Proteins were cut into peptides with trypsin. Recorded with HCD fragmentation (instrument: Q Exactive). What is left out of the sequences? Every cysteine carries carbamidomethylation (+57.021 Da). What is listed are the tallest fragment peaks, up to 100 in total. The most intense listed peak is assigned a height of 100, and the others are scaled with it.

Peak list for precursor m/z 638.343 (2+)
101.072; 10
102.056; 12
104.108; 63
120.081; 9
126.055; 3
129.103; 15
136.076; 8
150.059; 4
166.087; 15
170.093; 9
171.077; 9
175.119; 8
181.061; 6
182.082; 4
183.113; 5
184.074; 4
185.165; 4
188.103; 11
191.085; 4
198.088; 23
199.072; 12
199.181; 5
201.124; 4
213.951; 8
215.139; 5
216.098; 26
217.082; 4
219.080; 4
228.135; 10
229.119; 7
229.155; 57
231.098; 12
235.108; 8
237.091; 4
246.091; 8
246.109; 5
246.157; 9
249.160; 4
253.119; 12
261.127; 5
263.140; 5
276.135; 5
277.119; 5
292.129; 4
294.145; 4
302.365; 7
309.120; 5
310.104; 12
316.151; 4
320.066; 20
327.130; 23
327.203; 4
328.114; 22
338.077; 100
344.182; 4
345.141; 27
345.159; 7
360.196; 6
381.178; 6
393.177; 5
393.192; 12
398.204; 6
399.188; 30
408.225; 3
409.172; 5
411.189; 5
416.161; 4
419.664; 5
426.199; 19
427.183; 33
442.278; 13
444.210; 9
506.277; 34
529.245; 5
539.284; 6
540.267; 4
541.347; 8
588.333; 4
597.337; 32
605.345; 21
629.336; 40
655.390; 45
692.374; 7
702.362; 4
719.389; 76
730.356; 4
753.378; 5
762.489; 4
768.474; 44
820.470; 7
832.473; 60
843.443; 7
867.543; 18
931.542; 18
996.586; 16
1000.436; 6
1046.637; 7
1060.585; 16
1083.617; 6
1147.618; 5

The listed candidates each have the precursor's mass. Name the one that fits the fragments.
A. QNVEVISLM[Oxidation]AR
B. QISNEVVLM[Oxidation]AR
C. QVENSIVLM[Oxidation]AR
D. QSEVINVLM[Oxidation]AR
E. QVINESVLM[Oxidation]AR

QSEVINVLM[Oxidation]AR, option D.

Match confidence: 99%
Peaks accounted for: 101.072 a(1), 102.056 immonium E, 175.119 y(1), 188.103 a(2), 198.088 b(2)-H2O, 199.072 b(2)-NH3, 216.098 b(2), 246.157 y(2), 316.151 internal SEV, 327.130 b(3)-H2O, 327.203 internal VIN, 328.114 b(3)-NH3, 345.141 b(3), 360.196 y(6)^2+, 393.192 y(3), 408.225 y(7)-NH3^2+, 426.199 b(4)-H2O, 427.183 b(4)-NH3, 442.278 y(4)-CH4SO, 444.210 b(4), 506.277 y(4), 539.284 b(5)-H2O, 540.267 b(5)-NH3, 541.347 y(5)-CH4SO, 605.345 y(5), 629.336 precursor-H2O^2+, 655.390 y(6)-CH4SO, 702.362 y(6)-NH3, 719.389 y(6), 753.378 b(7)-NH3, 768.474 y(7)-CH4SO, 832.473 y(7), 867.543 y(8)-CH4SO, 931.542 y(8), 996.586 y(9)-CH4SO, 1060.585 y(9), 1083.617 y(10)-CH4SO, 1147.618 y(10)